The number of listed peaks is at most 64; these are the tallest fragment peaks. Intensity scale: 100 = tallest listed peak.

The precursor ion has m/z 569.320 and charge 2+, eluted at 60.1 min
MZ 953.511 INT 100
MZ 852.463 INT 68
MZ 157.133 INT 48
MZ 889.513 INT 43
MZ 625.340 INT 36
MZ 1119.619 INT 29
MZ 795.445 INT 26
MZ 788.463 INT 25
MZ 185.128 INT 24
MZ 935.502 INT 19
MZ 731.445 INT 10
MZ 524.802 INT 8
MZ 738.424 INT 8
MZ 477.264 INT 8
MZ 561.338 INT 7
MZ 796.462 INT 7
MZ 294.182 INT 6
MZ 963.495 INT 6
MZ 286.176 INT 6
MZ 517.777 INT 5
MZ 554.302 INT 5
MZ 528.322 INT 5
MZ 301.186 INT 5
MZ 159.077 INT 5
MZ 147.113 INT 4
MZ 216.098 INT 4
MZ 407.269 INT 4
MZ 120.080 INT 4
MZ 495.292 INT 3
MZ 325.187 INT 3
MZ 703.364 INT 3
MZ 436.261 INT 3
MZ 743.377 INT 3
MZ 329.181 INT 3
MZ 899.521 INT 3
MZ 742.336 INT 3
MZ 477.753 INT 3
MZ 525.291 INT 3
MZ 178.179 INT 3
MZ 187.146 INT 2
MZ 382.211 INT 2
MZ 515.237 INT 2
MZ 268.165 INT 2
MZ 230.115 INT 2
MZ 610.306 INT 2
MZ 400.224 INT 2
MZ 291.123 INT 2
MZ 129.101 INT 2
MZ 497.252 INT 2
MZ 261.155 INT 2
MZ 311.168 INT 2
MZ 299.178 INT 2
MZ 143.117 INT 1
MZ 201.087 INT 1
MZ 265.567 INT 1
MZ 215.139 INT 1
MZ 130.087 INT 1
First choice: ALTGGIAM[Oxidation]LFK
Conf.: 0.99
Modified residues: oxidation on M8
Theoretical neutral mass: 1136.6264 Da
Source protein: Dihydrolipoyl dehydrogenase (Dld, Q9VVL7)
Location: 129-139
Protein's organism: Drosophila melanogaster
Observed mass: 1136.625 Da
Labelled peaks: {"120.080": "imm(F)", "129.101": "y1-H2O", "130.087": "y1-NH3", "147.113": "y1", "157.133": "a2", "159.077": "internal TG", "185.128": "b2", "187.146": "internal LT-CO", "215.139": "internal LT", "216.098": "internal TGG", "268.165": "b3-H2O", "286.176": "b3", "294.182": "y2", "325.187": "b4-H2O", "329.181": "internal LTGG", "382.211": "b5-H2O", "400.224": "b5", "407.269": "y3", "477.264": "y9^2+", "495.292": "b6-H2O", "524.802": "y10-H2O^2+", "525.291": "y10-NH3^2+", "554.302": "y4", "561.338": "y5-CH4SO", "625.340": "y5", "731.445": "y7-CH4SO", "738.424": "y6", "788.463": "y8-CH4SO", "795.445": "y7", "852.463": "y8", "889.513": "y9-CH4SO", "935.502": "y9-H2O", "953.511": "y9"}

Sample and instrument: Organism of origin: Drosophila melanogaster. Affinity purification coupled to mass spectrometry was used to identify proteins associated with four Polycomb Response Element DNA-binding factors (Combgap, Psq, Zeste and Adf1) in Drosophila. Nuclear extracts from S2 cells were immunoprecipitated with polyclonal antibodies against each factor or with non-immune rabbit IgG as a control, each in triplicate. Experimental condition: strain: S2 cells; material: nuclear extract; extract: immunoprecipitation eluate. Protease: trypsin. For these measurements the instrument was Orbitrap Fusion Lumos.